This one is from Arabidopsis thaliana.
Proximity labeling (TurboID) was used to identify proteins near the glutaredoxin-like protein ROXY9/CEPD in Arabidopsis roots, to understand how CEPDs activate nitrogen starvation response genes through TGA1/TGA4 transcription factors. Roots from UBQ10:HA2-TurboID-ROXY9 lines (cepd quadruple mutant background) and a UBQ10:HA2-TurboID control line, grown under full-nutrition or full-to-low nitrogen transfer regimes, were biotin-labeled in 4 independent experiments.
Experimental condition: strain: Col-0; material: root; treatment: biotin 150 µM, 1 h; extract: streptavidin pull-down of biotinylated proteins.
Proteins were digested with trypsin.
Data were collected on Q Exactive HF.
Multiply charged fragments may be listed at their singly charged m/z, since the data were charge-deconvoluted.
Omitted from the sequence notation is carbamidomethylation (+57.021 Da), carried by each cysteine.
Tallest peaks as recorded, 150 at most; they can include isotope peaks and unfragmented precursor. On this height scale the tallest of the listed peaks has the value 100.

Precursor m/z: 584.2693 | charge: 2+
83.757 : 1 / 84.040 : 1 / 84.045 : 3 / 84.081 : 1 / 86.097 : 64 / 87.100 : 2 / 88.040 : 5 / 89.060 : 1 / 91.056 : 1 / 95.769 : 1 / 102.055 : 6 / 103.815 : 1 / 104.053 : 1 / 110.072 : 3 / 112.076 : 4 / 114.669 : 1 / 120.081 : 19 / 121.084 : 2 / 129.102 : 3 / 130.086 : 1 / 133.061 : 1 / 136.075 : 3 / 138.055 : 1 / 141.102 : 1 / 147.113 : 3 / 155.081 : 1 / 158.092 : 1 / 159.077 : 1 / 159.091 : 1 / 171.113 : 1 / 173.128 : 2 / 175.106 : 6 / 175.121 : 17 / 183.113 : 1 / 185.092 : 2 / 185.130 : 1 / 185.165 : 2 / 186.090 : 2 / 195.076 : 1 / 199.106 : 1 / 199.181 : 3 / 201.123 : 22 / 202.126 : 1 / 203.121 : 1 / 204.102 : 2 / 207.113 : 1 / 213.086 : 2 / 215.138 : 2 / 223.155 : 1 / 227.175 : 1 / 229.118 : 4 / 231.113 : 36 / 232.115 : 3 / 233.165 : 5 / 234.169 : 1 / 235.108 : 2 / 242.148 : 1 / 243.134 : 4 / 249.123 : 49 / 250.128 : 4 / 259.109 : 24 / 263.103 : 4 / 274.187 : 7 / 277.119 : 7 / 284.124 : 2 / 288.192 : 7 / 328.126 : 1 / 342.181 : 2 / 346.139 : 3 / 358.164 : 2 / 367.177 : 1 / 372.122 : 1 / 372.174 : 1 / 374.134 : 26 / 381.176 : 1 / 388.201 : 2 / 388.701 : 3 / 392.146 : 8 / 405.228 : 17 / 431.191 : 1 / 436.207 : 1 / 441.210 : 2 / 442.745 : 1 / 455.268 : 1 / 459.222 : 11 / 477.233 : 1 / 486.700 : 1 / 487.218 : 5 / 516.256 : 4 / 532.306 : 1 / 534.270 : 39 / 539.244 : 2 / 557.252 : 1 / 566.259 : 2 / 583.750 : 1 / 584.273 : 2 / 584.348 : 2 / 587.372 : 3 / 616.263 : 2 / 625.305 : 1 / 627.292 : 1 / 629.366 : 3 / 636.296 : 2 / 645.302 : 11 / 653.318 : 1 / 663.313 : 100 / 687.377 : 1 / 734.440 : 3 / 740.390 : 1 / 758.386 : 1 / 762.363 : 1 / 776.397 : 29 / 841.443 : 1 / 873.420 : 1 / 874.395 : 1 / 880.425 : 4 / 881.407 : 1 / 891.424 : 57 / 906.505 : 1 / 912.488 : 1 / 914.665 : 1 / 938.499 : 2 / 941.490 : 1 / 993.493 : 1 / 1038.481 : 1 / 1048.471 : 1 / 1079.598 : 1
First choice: EFDIEEMVR (near certain)
Modified residues: none; Molecular formula: C50H78N12O18S; Monoisotopic mass: 1166.5278 Da; Precursor error: -3.2 ppm; Share of listed intensity explained: 77%; Cleavages seen: 7 of 8; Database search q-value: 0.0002
Assignments: 175.121 y1; 274.187 y2; 405.228 y3; 534.270 y4; 663.313 y5; 776.397 y6; 388.701 y6++; 891.424 y7; 277.119 b2; 392.146 b3; 158.092 y1-NH3; 388.201 y3-NH3; 516.256 y4-H2O; 645.302 y5-H2O; 758.386 y6-H2O; 873.420 y7-H2O; 874.395 y7-NH3; 259.109 b2-H2O; 374.134 b3-H2O; 487.218 b4-H2O; 616.263 b5-H2O; 102.055 a1; 249.123 a2; 584.273 prec++; 201.123 int(DI-CO); 215.138 int(IE-CO); 229.118 int(DI); 235.108 int(FD-CO); 243.134 int(IE); 263.103 int(FD); 358.164 int(DIE); 372.174 int(IEE); 84.045 immonium E-H2O; 86.097 immonium L/I; 88.040 immonium D; 104.053 immonium M; 120.081 immonium F; 87.100 immonium L/I 13C; 121.084 immonium F 13C; 202.126 int(DI-CO) 13C; 250.128 a2 13C